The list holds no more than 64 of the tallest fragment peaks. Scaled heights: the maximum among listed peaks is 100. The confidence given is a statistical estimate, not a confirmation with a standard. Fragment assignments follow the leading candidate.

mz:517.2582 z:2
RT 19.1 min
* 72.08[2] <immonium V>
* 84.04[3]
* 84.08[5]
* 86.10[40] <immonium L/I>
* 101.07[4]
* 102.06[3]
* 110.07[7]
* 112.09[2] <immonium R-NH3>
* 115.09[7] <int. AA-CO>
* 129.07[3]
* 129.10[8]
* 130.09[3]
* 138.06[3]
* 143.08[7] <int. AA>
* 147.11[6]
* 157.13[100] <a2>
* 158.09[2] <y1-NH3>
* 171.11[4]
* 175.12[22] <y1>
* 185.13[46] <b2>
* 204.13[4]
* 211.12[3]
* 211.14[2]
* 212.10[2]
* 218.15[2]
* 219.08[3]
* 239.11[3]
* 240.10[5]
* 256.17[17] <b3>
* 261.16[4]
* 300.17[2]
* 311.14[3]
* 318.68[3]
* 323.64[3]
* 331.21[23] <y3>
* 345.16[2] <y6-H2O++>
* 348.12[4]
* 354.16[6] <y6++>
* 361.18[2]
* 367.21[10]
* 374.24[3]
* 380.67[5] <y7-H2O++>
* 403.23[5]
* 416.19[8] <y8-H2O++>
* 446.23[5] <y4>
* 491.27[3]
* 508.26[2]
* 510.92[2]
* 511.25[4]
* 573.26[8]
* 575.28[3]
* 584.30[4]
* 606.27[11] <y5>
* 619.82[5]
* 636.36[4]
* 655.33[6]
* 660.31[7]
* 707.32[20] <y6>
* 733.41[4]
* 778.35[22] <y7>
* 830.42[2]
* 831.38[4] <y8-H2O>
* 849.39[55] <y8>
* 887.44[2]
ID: AIAATC[Carbamidomethyl]DGVR
Match confidence: confident
Lower-ranked matches: none close
Formula: C41H72N14O15S
Calculated monoisotopic mass: 1032.5022 Da
Error: -0.4 ppm
Cleavages seen: 7 of 9
Protein match: Exodeoxyribonuclease III (FRAAL1883, Q0RPJ8)
Measured neutral mass: 1032.502 Da
Order not shown by the fragments: A1-I2, G8-V9

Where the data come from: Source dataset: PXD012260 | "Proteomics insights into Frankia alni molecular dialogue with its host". The sample material stems from Frankia alni ACN14a. Experimental condition: strain: ACN14a. Protein digestion was performed with trypsin. Instrument: Q Exactive.